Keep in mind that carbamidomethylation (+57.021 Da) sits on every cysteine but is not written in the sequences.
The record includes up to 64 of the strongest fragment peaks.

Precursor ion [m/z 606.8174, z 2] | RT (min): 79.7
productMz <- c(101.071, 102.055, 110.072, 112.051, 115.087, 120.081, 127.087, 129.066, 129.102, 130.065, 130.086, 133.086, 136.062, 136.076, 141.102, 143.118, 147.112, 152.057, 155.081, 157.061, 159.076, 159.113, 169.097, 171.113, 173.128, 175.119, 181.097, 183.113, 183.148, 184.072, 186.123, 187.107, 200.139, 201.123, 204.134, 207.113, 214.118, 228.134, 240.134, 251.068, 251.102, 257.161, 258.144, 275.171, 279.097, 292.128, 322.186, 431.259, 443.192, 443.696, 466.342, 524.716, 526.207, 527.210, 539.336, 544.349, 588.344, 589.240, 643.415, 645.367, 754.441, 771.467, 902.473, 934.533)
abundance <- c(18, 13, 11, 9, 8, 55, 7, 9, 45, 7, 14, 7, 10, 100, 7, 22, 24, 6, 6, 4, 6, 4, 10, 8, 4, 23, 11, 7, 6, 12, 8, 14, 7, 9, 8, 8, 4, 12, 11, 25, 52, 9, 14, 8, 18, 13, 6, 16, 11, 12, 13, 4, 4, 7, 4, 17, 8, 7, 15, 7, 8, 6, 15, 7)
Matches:
1. DYYQVLGVQK: 99%
PTMs: none; Molecular formula: C56H85N13O17; Calculated monoisotopic mass: 1211.6186 Da; Mass error: +1.3 ppm; Explained intensity: 43%; Backbone bonds with an ion: 7 of 9; Protein match: J domain-containing protein (D9Q98_005338, A0A9D4TLW4); Taxon: Chlorella vulgaris
Labelled peaks:
| m/z | ion |
|---|---|
| 101.071 | immonium Q |
| 129.102 | y(1)-H2O |
| 130.086 | y(1)-NH3 |
| 136.076 | immonium Y |
| 147.112 | y(1) |
| 251.102 | a(2) |
| 257.161 | y(2)-H2O |
| 258.144 | y(2)-NH3 |
| 275.171 | y(2) |
| 279.097 | b(2) |
| 431.259 | y(4) |
| 544.349 | y(5) |
| 643.415 | y(6) |
| 754.441 | y(7)-NH3 |
| 771.467 | y(7) |
| 934.533 | y(8) |

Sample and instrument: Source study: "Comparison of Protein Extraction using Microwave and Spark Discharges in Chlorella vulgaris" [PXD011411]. This sample is of Chlorella vulgaris origin. Experimental condition: material: whole cells; treatment: spark discharge; extract: pellet; time: directly processed. Cleaved with trypsin. Acquisition: HCD on Q Exactive.